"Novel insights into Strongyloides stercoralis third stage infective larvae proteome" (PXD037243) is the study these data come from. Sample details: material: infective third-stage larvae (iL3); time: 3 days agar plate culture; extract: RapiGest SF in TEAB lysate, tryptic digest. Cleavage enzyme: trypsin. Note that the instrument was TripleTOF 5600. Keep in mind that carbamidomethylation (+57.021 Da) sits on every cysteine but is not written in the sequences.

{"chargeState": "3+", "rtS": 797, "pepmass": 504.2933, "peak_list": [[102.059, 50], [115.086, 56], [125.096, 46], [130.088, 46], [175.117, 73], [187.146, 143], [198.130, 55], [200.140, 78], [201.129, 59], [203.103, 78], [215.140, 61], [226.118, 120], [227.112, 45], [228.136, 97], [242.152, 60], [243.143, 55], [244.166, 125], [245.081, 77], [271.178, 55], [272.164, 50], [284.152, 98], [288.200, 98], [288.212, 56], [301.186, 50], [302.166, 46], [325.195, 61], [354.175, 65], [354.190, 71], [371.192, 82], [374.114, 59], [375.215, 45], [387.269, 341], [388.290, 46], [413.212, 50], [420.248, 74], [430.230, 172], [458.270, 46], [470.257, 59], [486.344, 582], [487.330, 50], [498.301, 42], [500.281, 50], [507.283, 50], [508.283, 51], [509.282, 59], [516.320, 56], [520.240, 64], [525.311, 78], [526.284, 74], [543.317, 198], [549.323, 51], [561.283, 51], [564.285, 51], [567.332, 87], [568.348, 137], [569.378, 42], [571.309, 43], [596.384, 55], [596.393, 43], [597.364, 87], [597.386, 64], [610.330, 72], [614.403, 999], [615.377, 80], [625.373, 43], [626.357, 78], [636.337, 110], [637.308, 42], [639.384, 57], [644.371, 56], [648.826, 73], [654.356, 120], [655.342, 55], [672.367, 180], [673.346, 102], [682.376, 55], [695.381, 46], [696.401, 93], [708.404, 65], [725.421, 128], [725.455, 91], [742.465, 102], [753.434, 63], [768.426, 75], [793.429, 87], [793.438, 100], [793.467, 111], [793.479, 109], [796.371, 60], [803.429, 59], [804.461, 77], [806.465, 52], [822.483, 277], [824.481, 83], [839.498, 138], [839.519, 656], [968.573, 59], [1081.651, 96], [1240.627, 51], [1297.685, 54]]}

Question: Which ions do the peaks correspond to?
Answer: y1 +R = 175.117 | y2 +L = 288.200 | y3 +V = 387.269 | y4 +V = 486.344 | y5 +Q = 614.403 | y6 +Q = 742.465 | y7 +P = 839.519 | y8 +E = 968.573 | y9 +L = 1081.651 | b2 +TT = 203.103 | b3 +V = 302.166 | b4 +Q = 430.230 | b5 +L = 543.317 | b6 +E = 672.367 | y2-NH3 = 271.178 | y5-NH3 = 597.364 | y6-NH3 = 725.421 | y7-NH3 = 822.483 | y12-H2O^2 = 696.401 | b4-NH3 = 413.212 | b5-H2O = 525.311 | b5-NH3 = 526.284 | b6-H2O = 654.356 | b6-NH3 = 655.342 | internal VQ-CO = 200.140 | internal PQ = 226.118 | internal VQ = 228.136 | internal QL = 242.152 | internal QLE = 371.192

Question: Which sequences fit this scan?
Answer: TTVQLEPQQVVLR, high

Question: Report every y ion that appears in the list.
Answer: y1, y2, y3, y4, y5, y6, y7, y8 and y9.

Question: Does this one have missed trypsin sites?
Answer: Count: 0.

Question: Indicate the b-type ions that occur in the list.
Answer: b2, b3, b4, b5 and b6.